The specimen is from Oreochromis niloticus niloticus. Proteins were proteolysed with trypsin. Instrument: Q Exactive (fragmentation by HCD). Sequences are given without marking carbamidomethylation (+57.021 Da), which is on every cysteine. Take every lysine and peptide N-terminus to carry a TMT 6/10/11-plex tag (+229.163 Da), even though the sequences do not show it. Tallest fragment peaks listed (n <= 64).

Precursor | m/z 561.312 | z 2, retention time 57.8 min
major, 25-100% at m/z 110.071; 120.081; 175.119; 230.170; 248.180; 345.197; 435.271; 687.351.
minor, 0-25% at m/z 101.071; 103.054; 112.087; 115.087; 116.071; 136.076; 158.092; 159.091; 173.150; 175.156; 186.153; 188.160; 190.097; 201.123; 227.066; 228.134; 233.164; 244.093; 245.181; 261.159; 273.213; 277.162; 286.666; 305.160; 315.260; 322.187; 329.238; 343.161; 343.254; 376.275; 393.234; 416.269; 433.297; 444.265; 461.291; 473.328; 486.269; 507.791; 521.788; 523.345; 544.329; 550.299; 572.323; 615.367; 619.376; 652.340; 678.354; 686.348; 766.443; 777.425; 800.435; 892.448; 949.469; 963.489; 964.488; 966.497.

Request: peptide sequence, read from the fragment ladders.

The neutral mass calculated from the precursor m/z 561.312 and charge 2+ is 1120.609 Da.

Series: y; read from: C-terminus; start: water plus a proton (19.018):
y1 175.119: +156.101 = R
y2 322.187: +147.068 = F
y3 435.271: +113.084 = L/I
y4 550.299: +115.028 = D
y5 678.354: +128.055 = Q
y6 777.425: +99.071 = V
From the last y ion to the whole peptide (MH+): 344.19 = D with the terminal +229.16

b fragments, read from the N-terminus, starting with one proton (1.007):
b1 345.197: +344.190 = D with the terminal +229.16
b2 444.265: +99.068 = V
b3 572.323: +128.058 = Q
b4 687.351: +115.028 = D
b5 800.435: +113.084 = L/I
Going from the last b ion to the whole peptide (MH+ minus water): 303.17 = possibly F + R

The peptide matched here is DVQDIFR; its mass is calculated as 1120.608 Da. Note that the steps do not separate L from I.

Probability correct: 0.99
Identified fragments:
101.071: imm. Q
112.087: imm. R-NH3
120.081: imm. F
158.092: y1-NH3
175.119: y1
228.134: internal-VQ
230.170: cleaved tag
233.164: internal-IF-CO
244.093: internal-QD
261.159: internal-IF
305.160: y2-NH3
322.187: y2
343.161: internal-VQD
345.197: b1
416.269: a2
435.271: y3
444.265: b2
544.329: a3
550.299: y4
572.323: b3
678.354: y5
687.351: b4
777.425: y6
800.435: b5